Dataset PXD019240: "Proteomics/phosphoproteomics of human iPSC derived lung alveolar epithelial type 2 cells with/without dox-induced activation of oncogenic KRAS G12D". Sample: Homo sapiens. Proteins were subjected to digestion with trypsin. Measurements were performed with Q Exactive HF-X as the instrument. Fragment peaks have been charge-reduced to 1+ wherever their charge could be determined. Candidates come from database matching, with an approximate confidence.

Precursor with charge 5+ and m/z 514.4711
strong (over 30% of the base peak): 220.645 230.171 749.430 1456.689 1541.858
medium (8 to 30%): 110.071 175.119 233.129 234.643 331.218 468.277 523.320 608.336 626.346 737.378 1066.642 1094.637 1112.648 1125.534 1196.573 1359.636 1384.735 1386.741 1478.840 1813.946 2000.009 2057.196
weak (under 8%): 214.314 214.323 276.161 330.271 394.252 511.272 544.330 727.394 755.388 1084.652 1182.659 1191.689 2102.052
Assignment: (+229.16)-THTGEK(+229.16)PYAC(+57.02)TDC(+57.02)GK(+229.16)R
How sure: near certain, 99%
Chemical formula: C100[13C]12H181N28[15N]3O33S2
Monoisotopic mass: 2567.3193 Da
Precursor mass error: -0.1 ppm
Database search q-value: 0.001
Protein's organism: Homo sapiens
Measured neutral mass: 2567.319 Da
Residues whose order the peaks leave open: C10-D12, C13-K15
Marked peaks:
m/z 110.071: immonium H
m/z 175.119: y1
m/z 230.171: cleaved tag
m/z 234.643: b2++
m/z 276.161: b3-H2O++
m/z 331.218: b1
m/z 468.277: b2
m/z 544.330: internal GEK(+229.16)
m/z 608.336: b4-H2O
m/z 626.346: b4
m/z 727.394: a5
m/z 737.378: b5-H2O
m/z 749.430: y4
m/z 755.388: b5
m/z 1084.652: a6
m/z 1094.637: b6-H2O
m/z 1112.648: b6
m/z 1125.534: y7
m/z 1191.689: b7-H2O
m/z 1196.573: y8
m/z 1359.636: y9
m/z 1456.689: y10
m/z 1813.946: y11
m/z 2000.009: y13